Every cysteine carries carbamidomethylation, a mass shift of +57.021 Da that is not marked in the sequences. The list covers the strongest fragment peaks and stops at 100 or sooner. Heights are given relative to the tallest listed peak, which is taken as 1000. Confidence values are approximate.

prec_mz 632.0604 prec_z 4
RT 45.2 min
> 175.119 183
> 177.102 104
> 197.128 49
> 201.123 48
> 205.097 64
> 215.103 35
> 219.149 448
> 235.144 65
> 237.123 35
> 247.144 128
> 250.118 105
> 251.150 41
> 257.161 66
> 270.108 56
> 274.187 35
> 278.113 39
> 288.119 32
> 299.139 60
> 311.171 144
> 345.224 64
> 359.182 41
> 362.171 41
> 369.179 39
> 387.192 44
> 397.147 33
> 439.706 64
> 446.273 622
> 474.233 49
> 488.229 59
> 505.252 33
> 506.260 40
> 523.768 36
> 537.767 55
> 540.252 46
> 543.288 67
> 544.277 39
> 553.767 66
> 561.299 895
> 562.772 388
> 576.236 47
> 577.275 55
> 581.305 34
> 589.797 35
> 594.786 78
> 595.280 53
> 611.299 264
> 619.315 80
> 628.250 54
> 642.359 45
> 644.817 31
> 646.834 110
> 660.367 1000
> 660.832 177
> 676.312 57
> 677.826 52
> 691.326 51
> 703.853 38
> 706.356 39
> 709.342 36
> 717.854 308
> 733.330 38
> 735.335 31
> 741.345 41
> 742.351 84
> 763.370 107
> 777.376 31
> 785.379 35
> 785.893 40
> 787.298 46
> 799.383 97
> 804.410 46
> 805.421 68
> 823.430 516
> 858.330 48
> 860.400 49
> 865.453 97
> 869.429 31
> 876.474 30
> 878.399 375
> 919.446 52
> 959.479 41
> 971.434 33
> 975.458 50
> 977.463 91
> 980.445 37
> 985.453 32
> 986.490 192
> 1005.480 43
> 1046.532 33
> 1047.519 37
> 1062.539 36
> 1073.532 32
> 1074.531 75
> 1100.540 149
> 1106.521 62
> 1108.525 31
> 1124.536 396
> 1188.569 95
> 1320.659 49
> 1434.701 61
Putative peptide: unassigned
Observed mass: 2524.212 Da

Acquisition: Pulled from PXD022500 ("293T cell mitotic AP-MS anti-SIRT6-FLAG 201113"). The analysed material came from Homo sapiens. Experimental condition: strain: HEK293T; material: cells; treatment: paclitaxel (mitotic arrest); time: mitosis; medium: DMEM with 10% fetal bovine serum; extract: anti-FLAG immunoprecipitation, in-gel digest. Proteins were proteolysed with trypsin. Data were collected with HCD fragmentation on Q Exactive HF.